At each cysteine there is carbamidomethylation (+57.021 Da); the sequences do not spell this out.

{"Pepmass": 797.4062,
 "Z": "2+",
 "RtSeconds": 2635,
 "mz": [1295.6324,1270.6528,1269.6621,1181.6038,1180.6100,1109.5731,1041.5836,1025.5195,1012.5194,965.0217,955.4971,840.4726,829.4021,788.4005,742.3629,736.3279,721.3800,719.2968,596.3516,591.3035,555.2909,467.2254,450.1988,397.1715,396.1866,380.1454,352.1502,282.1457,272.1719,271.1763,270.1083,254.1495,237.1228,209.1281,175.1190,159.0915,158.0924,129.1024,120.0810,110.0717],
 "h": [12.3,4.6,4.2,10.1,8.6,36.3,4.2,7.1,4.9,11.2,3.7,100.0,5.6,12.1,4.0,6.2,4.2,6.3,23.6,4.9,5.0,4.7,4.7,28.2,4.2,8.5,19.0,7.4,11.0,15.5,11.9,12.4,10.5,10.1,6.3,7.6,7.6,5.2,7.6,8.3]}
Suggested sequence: none found
Observed mass: 1592.798 Da

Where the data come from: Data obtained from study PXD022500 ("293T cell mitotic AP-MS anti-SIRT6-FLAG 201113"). Taxon: Homo sapiens. Experimental condition: strain: HEK293T; material: cells; treatment: paclitaxel (mitotic arrest); time: mitosis; medium: DMEM with 10% fetal bovine serum; extract: anti-FLAG immunoprecipitation, in-gel digest. The protease used was trypsin. Mass spectrometer: Q Exactive HF. Fragmentation method: HCD.